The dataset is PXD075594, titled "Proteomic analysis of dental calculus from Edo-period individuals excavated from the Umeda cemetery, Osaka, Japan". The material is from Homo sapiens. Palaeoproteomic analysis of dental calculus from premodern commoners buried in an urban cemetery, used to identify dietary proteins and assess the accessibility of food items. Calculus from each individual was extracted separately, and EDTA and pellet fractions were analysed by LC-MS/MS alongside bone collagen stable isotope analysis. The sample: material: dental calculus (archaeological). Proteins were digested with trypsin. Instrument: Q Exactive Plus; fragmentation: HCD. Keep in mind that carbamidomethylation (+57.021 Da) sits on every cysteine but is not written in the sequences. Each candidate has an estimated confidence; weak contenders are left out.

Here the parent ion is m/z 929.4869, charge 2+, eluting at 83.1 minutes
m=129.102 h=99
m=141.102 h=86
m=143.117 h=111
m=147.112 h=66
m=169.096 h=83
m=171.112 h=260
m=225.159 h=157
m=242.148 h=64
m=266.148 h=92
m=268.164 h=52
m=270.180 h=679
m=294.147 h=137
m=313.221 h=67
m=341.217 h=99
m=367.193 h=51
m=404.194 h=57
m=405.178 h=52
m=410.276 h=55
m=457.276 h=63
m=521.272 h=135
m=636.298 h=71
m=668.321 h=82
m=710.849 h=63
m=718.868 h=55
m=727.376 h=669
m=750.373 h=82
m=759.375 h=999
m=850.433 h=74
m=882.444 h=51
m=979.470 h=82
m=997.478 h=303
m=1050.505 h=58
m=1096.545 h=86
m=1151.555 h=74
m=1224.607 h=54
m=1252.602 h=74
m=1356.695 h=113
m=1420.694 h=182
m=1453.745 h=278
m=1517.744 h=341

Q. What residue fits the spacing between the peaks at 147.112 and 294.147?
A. Observed difference: 147.035. Matching residue: methionine (M) with oxidation. Residue mass: 147.035.

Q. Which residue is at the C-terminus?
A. Lysine, written K.

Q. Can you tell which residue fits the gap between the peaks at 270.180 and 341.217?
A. The two peaks differ by 71.037; this matches alanine (A), residue mass 71.037.

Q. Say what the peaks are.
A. y1 147.112, y2 294.147, y4 521.272, y5 636.298, y7 850.433, y8 979.470, y9 1050.505, y10 1151.555, y11 1252.602, y13 1420.694, y13^2 710.849, y14 1517.744, y14^2 759.375, b2 171.112, b3 270.180, b4 341.217, y1-H2O 129.102, y3-H2O 404.194, y3-NH3 405.178, y4-CH4SO 457.276, y13-CH4SO 1356.695, y14-CH4SO 1453.745, y14-CH4SO^2 727.376, y14-H2O^2 750.373, a2 143.117, a4 313.221, internal AP-CO 141.102, internal AP 169.096, internal APP 266.148, internal VAP 268.164, internal PPAT 367.193

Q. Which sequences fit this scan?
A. GLVAPPATTAETLDVQM[Oxidation]K (near certain)